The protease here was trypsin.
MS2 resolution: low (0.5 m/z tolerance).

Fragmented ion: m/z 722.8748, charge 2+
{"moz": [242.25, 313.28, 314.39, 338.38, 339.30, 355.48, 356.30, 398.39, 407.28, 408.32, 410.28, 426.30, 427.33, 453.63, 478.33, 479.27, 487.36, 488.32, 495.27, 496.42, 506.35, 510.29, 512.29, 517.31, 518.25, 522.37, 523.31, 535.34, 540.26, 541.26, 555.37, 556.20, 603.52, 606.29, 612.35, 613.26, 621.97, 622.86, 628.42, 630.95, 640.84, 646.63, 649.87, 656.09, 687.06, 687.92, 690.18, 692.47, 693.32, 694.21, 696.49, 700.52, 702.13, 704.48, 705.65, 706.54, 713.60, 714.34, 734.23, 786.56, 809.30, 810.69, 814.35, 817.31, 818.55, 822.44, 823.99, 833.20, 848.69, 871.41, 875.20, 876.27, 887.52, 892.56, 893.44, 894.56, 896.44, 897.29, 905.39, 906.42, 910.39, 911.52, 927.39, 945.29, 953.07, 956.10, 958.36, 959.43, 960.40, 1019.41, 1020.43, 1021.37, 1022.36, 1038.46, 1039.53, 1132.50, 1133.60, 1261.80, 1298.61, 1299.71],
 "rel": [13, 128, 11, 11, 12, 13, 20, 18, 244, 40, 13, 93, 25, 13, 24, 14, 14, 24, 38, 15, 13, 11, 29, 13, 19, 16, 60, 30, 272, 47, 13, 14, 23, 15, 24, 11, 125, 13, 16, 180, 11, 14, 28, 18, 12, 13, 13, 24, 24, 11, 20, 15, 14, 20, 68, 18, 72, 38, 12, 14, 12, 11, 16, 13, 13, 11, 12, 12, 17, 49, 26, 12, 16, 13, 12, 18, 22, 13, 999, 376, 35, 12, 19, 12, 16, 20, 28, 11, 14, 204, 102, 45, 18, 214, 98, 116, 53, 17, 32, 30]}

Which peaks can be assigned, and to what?
407.28 y3 +PYK, 535.34 y4 +Q, 693.32 y6 +SA, 905.39 y8 +PD, 1019.41 y9 +N, 1132.50 y10 +L, 630.95 y11²⁺ +Q, 313.28 b3 +AIQ, 426.30 b4 +L, 540.26 b5 +N, 910.39 b9, 1038.46 b10 +Q, 1298.61 b12 +PY, 621.97 y11-H2O²⁺, 523.31 b5-NH3, 512.29 a5, 427.33 b4 isotope, 541.26 b5 isotope, 694.21 y6 isotope, 906.42 y8 isotope, 911.52 b9 isotope, 1039.53 b10 isotope, 1133.60 y10 isotope, 1299.71 b12 isotope

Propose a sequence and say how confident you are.
AIQLNPDSAQPYK (high, 99%)